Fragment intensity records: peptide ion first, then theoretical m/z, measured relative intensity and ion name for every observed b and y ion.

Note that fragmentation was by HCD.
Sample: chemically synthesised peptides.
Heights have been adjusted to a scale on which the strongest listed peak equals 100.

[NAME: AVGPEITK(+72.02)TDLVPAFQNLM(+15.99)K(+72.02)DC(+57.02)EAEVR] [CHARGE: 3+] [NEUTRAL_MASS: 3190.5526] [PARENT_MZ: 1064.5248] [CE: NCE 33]
mz | rel_int | ion
175.119 | 100 | y1
228.134 | 28 | b3
274.187 | 71 | y2
325.187 | 16 | b4
403.230 | 29 | y3
454.230 | 14 | b5
474.267 | 38 | y4
567.314 | 24 | b6
603.310 | 18 | y5
668.361 | 19 | b7
868.477 | 20 | b8
969.525 | 13 | b9
1057.546 | 15 | b19++
1084.552 | 52 | b10
1197.636 | 71 | b11
1296.705 | 69 | b12

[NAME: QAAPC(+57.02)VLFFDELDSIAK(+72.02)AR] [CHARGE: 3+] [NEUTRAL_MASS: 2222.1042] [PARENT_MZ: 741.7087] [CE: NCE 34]
mz | rel_int | ion
175.119 | 29 | y1
200.103 | 10 | b2
246.156 | 21 | y2
271.140 | 14 | b3
368.193 | 5 | b4
446.272 | 28 | y3
517.309 | 88 | y4
630.393 | 25 | y5
717.425 | 66 | y6
742.375 | 4 | y12++
832.452 | 100 | y7
945.536 | 28 | y8
1048.030 | 10 | y18++
1074.579 | 17 | y9
1189.606 | 26 | y10
1336.674 | 18 | y11
1483.743 | 8 | y12

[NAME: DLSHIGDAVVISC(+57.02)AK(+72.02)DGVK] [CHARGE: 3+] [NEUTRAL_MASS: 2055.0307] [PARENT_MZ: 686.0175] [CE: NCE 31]
mz | rel_int | ion
147.113 | 41 | y1
229.118 | 14 | b2
246.181 | 1 | y2
303.203 | 27 | y3
312.161 | 20 | b6++
316.150 | 17 | b3
405.193 | 6 | b8++
418.230 | 21 | y4
425.210 | 2 | y7++
453.209 | 13 | b4
468.726 | 4 | y8++
504.261 | 24 | b10++
560.803 | 6 | b11++
566.293 | 36 | b5
574.803 | 1 | y10++
604.320 | 8 | b12++
618.346 | 37 | y5
623.315 | 13 | b6
659.855 | 3 | y12++
689.383 | 42 | y6
719.853 | 6 | b14++
738.342 | 17 | b7
809.379 | 57 | b8
819.911 | 6 | b15++
908.447 | 100 | b9
955.470 | 1 | b18++
971.009 | 2 | y18++
1007.516 | 65 | b10
1049.530 | 4 | y9
1120.600 | 8 | b11
1247.666 | 2 | y11

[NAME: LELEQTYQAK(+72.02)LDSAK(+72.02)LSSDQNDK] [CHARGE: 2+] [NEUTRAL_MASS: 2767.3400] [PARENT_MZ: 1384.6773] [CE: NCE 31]
mz | rel_int | ion
243.134 | 19 | b2
262.140 | 14 | y2
376.183 | 30 | y3
485.261 | 10 | b4
504.241 | 29 | y4
613.319 | 6 | b5
619.268 | 11 | y5
706.300 | 34 | y6
714.367 | 18 | b6
793.332 | 100 | y7
877.430 | 25 | b7
906.416 | 62 | y8
1027.997 | 7 | y17++
1076.526 | 42 | b9
1106.532 | 24 | y9
1177.570 | 20 | y10
1264.602 | 42 | y11
1379.629 | 18 | y12
1492.713 | 18 | y13
1504.753 | 3 | b12
1763.866 | 9 | y15
1891.924 | 5 | y16

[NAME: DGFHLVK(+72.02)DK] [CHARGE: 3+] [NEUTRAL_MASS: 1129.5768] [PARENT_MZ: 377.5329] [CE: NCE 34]
mz | rel_int | ion
147.113 | 47 | y1
262.140 | 65 | y2
406.237 | 38 | y6++
457.183 | 6 | b4
462.256 | 100 | y3
561.324 | 28 | y4
674.408 | 45 | y5

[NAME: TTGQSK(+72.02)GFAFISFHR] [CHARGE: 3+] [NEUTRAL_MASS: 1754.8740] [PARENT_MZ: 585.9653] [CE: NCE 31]
mz | rel_int | ion
203.103 | 32 | b2
312.178 | 11 | y2
330.185 | 29 | y5++
388.183 | 10 | b4
403.719 | 4 | y6++
459.246 | 14 | y3
475.215 | 6 | b5
546.278 | 100 | y4
641.341 | 23 | y10++
649.325 | 17 | b12++
659.362 | 55 | y5
684.857 | 17 | y11++
732.352 | 14 | b7
777.397 | 16 | y13++
791.388 | 7 | b14++
806.431 | 39 | y6
877.468 | 18 | y7
879.421 | 8 | b8
950.458 | 2 | b9
1024.536 | 1 | y8
1081.558 | 21 | y9
1097.526 | 2 | b10
1281.674 | 6 | y10
1368.706 | 5 | y11

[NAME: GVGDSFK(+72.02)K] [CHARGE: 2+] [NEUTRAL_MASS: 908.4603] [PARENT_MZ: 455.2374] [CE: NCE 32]
mz | rel_int | ion
147.113 | 8 | y1
157.097 | 46 | b2
214.119 | 4 | b3
291.168 | 1 | y4++
329.146 | 2 | b4
347.229 | 18 | y2
348.682 | 1 | y5++
382.185 | 1 | b7++
416.178 | 1 | b5
426.727 | 1 | y7++
494.297 | 7 | y3
563.246 | 1 | b6
581.329 | 22 | y4
696.356 | 7 | y5
753.378 | 100 | y6
763.362 | 1 | b7

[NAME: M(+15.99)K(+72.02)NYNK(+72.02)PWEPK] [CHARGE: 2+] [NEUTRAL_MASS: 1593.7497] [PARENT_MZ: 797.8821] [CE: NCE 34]
mz | rel_int | ion
147.113 | 27 | y1
244.166 | 100 | y2
348.159 | 38 | b2
373.208 | 13 | y3
462.202 | 17 | b3
559.287 | 6 | y4
625.265 | 11 | b4
656.340 | 77 | y5
856.456 | 17 | y6
939.424 | 18 | b6
970.499 | 22 | y7
1133.563 | 20 | y8
1247.605 | 28 | y9

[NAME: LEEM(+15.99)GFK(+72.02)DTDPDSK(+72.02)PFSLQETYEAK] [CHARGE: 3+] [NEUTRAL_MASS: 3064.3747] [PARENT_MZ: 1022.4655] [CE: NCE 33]
mz | rel_int | ion
147.113 | 8 | y1
218.150 | 13 | y2
243.134 | 14 | b2
510.256 | 14 | y4
611.304 | 10 | y5
656.825 | 17 | y11++
723.302 | 10 | b6
740.346 | 14 | y6
756.883 | 7 | y12++
868.405 | 16 | y7
923.418 | 14 | b7
981.489 | 19 | y8
1038.445 | 8 | b8
1068.521 | 34 | y9
1215.589 | 15 | y10
1254.519 | 17 | b10
1312.642 | 100 | y11
1553.631 | 8 | b13

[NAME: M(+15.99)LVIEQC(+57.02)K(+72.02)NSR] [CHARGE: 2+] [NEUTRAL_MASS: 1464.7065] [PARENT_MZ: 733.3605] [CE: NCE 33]
mz | rel_int | ion
175.119 | 9 | y1
261.127 | 64 | b2
262.151 | 5 | y2
360.195 | 100 | b3
376.194 | 9 | y3
432.703 | 1 | y6++
473.279 | 4 | b4
576.310 | 9 | y4
602.322 | 1 | b5
730.380 | 1 | b6

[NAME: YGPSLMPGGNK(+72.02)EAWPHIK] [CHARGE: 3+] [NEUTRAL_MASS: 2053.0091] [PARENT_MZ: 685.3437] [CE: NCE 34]
mz | rel_int | ion
147.113 | 23 | y1
221.092 | 6 | b2
247.658 | 2 | y4++
260.197 | 14 | y2
318.145 | 1 | b3
397.256 | 20 | y3
494.309 | 100 | y4
518.261 | 4 | b5
540.795 | 3 | y8++
626.328 | 2 | y10++
649.301 | 7 | b6
654.838 | 5 | y11++
680.388 | 20 | y5
703.365 | 70 | y12++
751.425 | 32 | y6
768.885 | 12 | y13++
860.397 | 2 | b9
880.468 | 28 | y7
974.440 | 2 | b10
1080.584 | 10 | y8
1194.627 | 2 | y9
1251.648 | 4 | y10
1308.670 | 14 | y11
1405.722 | 30 | y12
1536.763 | 2 | y13

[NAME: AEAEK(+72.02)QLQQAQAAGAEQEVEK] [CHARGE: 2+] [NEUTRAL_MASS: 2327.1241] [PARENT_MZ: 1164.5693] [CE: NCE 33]
mz | rel_int | ion
272.124 | 37 | b3
375.224 | 37 | y3
401.167 | 31 | b4
601.283 | 33 | b5
632.325 | 39 | y5
729.341 | 31 | b6
761.368 | 35 | y6
889.426 | 100 | y8
960.463 | 73 | y9
1031.500 | 94 | y10
1230.596 | 52 | y12
1358.655 | 44 | y13
1599.797 | 44 | y15

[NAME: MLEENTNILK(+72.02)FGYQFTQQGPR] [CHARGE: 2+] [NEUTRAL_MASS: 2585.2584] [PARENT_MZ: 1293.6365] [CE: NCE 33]
mz | rel_int | ion
175.119 | 7 | y1
245.132 | 13 | b2
272.172 | 8 | y2
329.193 | 17 | y3
374.174 | 8 | b3
457.252 | 10 | y4
503.217 | 7 | b4
585.310 | 11 | y5
617.260 | 3 | b5
686.358 | 18 | y6
718.308 | 6 | b6
832.351 | 4 | b7
833.426 | 21 | y7
945.435 | 14 | b8
961.485 | 24 | y8
1058.519 | 4 | b9
1124.548 | 17 | y9
1181.570 | 94 | y10
1328.638 | 100 | y11
1528.754 | 60 | y12
1641.838 | 54 | y13
1754.922 | 9 | y14
1868.965 | 8 | y15

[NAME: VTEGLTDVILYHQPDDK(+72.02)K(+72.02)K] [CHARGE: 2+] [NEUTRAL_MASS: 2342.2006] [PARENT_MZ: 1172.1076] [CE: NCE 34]
mz | rel_int | ion
147.113 | 6 | y1
201.123 | 14 | b2
330.166 | 4 | b3
347.229 | 31 | y2
387.187 | 17 | b4
500.271 | 7 | b5
547.345 | 25 | y3
601.319 | 2 | b6
662.372 | 18 | y4
708.362 | 4 | y10++
716.346 | 23 | b7
777.399 | 6 | y5
814.438 | 3 | y12++
815.415 | 11 | b8
874.452 | 100 | y6
922.475 | 5 | y14++
928.499 | 3 | b9
1002.510 | 8 | y7
1007.528 | 3 | y16++
1122.573 | 4 | y18++
1139.569 | 46 | y8
1302.632 | 31 | y9
1341.705 | 5 | b12
1415.717 | 33 | y10
1469.763 | 6 | b13
1528.801 | 19 | y11
1627.869 | 5 | y12
1742.896 | 7 | y13
1796.870 | 3 | b16
1843.944 | 8 | y14